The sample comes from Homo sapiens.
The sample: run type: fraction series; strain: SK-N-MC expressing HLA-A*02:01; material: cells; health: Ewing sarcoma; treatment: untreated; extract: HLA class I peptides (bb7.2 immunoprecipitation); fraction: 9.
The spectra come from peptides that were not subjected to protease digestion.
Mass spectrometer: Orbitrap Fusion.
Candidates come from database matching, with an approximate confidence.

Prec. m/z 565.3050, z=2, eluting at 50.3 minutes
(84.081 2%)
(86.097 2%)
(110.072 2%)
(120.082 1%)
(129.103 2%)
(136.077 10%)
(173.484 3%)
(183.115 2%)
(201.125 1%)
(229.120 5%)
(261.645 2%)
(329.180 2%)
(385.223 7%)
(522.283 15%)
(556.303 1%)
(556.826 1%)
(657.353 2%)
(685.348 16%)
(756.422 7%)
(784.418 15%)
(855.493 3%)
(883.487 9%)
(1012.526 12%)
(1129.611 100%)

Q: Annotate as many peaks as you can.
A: 385.223 = b3 +RID | 522.283 = b4 +H | 261.645 = b4++ | 685.348 = b5 +Y | 784.418 = b6 +V | 883.487 = b7 +V | 1012.526 = b8 +E | 229.120 = y2-H2O | 657.353 = a5 | 756.422 = a6 | 855.493 = a7 | 556.303 = prec-H2O++ | 1129.611 = prec | 86.097 = Imm-L/I | 110.072 = Imm-H | 136.077 = Imm-Y

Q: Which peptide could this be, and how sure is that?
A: RIDHYVVEV
Probability: 0.99

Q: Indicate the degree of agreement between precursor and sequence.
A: The theoretical value, m/z 565.3037, yields a relative error of +2.4 ppm.

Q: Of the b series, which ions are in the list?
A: b3, b4, b5, b6, b7 and b8.

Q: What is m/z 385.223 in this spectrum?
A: Assignment for m/z 385.223: b3, i.e. the first 3 residues (RID), charge 1+.